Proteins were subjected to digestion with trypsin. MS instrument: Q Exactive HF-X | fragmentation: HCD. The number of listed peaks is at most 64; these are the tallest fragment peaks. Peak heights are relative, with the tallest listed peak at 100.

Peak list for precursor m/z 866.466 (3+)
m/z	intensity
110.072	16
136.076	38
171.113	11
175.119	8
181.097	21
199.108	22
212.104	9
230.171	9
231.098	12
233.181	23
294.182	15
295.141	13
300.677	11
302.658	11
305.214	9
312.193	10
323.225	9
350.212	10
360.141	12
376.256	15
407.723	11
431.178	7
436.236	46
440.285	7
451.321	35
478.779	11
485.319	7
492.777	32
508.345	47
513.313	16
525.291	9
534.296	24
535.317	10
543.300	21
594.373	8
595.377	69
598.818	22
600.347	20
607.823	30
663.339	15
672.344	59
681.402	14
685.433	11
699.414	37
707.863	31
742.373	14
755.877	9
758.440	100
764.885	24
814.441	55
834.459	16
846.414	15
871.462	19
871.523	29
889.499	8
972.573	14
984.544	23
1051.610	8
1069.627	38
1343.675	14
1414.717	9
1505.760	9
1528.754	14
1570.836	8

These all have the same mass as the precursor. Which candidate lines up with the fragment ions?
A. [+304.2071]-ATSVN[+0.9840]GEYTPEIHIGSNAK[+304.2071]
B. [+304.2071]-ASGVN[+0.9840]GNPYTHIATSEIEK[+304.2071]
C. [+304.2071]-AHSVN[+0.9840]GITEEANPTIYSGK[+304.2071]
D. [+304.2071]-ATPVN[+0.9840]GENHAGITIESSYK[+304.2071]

Answer: C

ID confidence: 99%
Peaks accounted for:
110.072 H immonium
136.076 Y immonium
171.113 GI internal
181.097 PT-H2O internal
199.108 PT internal
212.104 NP internal
231.098 TE internal
294.182 PTI-H2O internal
300.677 b3^2+
305.214 intact tag
312.193 PTI internal
350.212 b4^2+
360.141 TEE internal
376.256 b1
407.723 b5^2+
431.178 TEEA internal
436.236 b6^2+
451.321 y1
485.319 a2
492.777 b7^2+
508.345 y2
513.313 b2
534.296 b8-H2O^2+
535.317 y7^2+
543.300 b8^2+
595.377 y3
598.818 b9-H2O^2+
600.347 b3
607.823 b9^2+
663.339 b10-H2O^2+
672.344 b10^2+
681.402 b4-H2O
699.414 b4
707.863 b11^2+
755.877 b12-H2O^2+
758.440 y4
764.885 b12^2+
814.441 b5
871.462 b6
871.523 y5
972.573 y6
984.544 b7
1051.610 y7-H2O
1069.627 y7
1343.675 b10
1414.717 b11
1528.754 b12